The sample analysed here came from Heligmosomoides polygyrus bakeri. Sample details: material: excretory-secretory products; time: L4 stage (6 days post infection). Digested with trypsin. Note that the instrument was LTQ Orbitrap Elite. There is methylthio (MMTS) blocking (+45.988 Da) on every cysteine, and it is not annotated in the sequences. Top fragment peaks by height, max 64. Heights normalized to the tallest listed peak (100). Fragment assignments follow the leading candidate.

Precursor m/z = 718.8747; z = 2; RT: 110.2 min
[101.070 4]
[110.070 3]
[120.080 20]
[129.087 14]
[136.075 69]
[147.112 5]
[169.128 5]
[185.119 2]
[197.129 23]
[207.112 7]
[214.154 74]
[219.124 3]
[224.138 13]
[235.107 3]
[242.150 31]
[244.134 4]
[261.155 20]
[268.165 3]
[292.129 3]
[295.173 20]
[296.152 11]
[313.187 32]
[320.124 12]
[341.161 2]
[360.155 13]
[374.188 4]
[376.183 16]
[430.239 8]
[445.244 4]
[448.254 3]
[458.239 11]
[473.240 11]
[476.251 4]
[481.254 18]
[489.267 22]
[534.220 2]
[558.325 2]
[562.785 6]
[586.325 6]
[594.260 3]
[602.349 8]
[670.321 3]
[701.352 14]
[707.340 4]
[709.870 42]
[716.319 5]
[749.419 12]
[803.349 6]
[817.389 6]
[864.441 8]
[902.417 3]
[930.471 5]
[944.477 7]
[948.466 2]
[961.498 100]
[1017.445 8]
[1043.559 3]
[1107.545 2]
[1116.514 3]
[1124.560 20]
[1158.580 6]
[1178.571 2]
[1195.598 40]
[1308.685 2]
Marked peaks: y(8)+ 961.498; a(2)+ 214.154; immonium Y 136.075; precursor-H2O++ 709.870; y(10)+ 1195.598; b(3)+ 313.187; b(2)+ 242.150; y(4)+ 489.267; immonium F 120.080; y(2)+ 261.155; b(3)-H2O+ 295.173; y(9)+ 1124.560; y(8)++ 481.254; y(3)+ 376.183; int PDFILD 701.352; b(2)-H2O+ 224.138; int PDF 360.155; y(6)+ 749.419; b(4)-H2O+ 458.239; int PDFI 473.240; y(7)+ 864.441; y(5)+ 602.349; int AY-CO 207.112; y(8)-NH3+ 944.477; int PDFIL 586.325; b(10)-H2O+ 1158.580; y(9)++ 562.785; b(7)-H2O+ 817.389; y(1)+ 147.112; b(8)-H2O+ 930.471; int IAYP 445.244; a(1)+ 101.070; b(4)+ 476.251; b(9)-H2O+ 1043.559; b(6)-H2O+ 670.321; int AY 235.107; a(4)+ 448.254; y(11)+ 1308.685; y(10)-NH3+ 1178.571; y(9)-NH3+ 1107.545
Candidates:
- QIAYPDFILDNK [0.99]
Mods: none
Backbone bonds with an ion: 11 of 11
Protein: Neprilysin (HPBE_LOCUS16585, A0A183G4V6)
Protein positions: 414-425
Precursor neutral mass: 1435.735 Da